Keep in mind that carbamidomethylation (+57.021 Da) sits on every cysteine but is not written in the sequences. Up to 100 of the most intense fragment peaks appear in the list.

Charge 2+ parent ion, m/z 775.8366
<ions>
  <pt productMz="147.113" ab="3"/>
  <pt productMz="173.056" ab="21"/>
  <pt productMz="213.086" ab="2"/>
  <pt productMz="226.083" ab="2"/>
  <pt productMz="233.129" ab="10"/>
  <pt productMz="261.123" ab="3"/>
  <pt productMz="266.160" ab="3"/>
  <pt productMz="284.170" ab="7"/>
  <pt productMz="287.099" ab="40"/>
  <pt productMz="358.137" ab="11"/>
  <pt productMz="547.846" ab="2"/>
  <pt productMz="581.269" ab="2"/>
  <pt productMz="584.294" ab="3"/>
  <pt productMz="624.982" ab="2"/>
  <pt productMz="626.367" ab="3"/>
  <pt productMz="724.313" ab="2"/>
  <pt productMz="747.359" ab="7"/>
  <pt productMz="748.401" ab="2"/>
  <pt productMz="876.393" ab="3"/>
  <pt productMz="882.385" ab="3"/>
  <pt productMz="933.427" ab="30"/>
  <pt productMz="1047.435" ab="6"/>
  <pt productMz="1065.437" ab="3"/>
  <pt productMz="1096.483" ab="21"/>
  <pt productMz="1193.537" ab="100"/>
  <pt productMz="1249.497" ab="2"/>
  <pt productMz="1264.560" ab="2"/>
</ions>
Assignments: 147.113 (y1); 284.170 (y2); 584.294 (y5); 747.359 (y6); 876.393 (y7); 933.427 (y8); 1096.483 (y9); 1193.537 (y10); 1264.560 (y11); 173.056 (b1); 287.099 (b2); 358.137 (b3); 266.160 (y2-H2O); 1249.497 (b11-H2O); 233.129 (internal-PY-CO); 261.123 (internal-PY)
Top hit: [+43.0058]-ENAPYGEYGGWHK (90%)
Modified residues: carbamylation on the N-terminus
Theoretical neutral mass: 1549.6586 Da
Mass error: +0.0 ppm
Share of listed intensity explained: 90%
Neutral mass: 1549.659 Da

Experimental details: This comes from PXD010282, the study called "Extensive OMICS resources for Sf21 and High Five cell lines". The study's record names Spodoptera frugiperda and Trichoplusia ni. Conditions of this sample: strain: High Five; material: cells; extract: tryptic peptides, high pH reversed-phase prefractionated; method: MaxQuant Andromeda peak list, HCD FTMS. The protease here was trypsin. The peak lists were processed by MaxQuant, which moves fragments of known charge to their 1+ m/z.